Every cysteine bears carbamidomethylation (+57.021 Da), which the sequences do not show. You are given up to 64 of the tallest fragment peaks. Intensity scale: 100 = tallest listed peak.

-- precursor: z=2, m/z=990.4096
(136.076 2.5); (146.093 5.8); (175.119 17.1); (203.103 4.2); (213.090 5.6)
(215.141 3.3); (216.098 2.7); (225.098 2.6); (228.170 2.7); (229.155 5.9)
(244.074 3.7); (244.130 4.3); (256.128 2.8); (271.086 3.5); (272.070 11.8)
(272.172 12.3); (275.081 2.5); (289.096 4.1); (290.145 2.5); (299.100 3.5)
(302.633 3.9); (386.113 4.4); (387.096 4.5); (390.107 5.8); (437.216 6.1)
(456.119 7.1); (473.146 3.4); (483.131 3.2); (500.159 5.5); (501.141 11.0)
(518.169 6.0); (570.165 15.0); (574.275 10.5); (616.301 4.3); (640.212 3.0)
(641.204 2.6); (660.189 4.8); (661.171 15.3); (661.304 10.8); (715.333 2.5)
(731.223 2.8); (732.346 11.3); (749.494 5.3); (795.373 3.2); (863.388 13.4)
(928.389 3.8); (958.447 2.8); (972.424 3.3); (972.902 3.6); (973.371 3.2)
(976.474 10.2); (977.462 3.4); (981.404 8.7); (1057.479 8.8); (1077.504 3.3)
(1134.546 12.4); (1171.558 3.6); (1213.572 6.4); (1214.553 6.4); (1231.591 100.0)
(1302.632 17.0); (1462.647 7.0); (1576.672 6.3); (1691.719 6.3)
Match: QCDNCAPGTLMASHFDR
ID confidence: 0.99
Close rivals: nothing close
Elemental formula: C79H122N26O28S3 | Error: -1.9 ppm | Intensity explained: 72% | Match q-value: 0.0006 | Observed mass: 1978.805 Da
Fragment assignments:
| m/z | ion |
|---|---|
| 175.119 | y1 |
| 215.141 | internal-TL |
| 225.098 | internal-SH |
| 256.128 | internal-PGT |
| 271.086 | b2-H2O |
| 272.070 | b2-NH3 |
| 275.081 | internal-NC |
| 289.096 | b2 |
| 290.145 | y2 |
| 386.113 | b3-H2O |
| 387.096 | b3-NH3 |
| 390.107 | internal-CDN |
| 437.216 | y3 |
| 500.159 | b4-H2O |
| 501.141 | b4-NH3 |
| 518.169 | b4 |
| 574.275 | y4 |
| 616.301 | y11²⁺ |
| 660.189 | b5-H2O |
| 661.171 | b5-NH3 |
| 661.304 | y5 |
| 731.223 | b6-H2O |
| 732.346 | y6 |
| 863.388 | y7 |
| 958.447 | y8-H2O |
| 976.474 | y8 |
| 981.404 | p-H2O²⁺ |
| 1077.504 | y9 |
| 1134.546 | y10 |
| 1213.572 | y11-H2O |
| 1214.553 | y11-NH3 |
| 1231.591 | y11 |
| 1302.632 | y12 |
| 1462.647 | y13 |
| 1691.719 | y15 |

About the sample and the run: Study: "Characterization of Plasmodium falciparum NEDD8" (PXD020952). The origin of the sample is Plasmodium falciparum D10. Sample conditions: strain: D10; material: asexual erythrocytic stage parasites (saponin-isolated); genotype: expressing HA-tagged PfNEDD8; treatment: anti-HA immunoprecipitation; medium: RPMI1640-albumax in human erythrocytes; time: asynchronous culture; extract: anti-HA immunoprecipitate, in-gel trypsin digest. Proteins were proteolysed with trypsin. MS2 spectra: HCD, acquired on Q Exactive HF.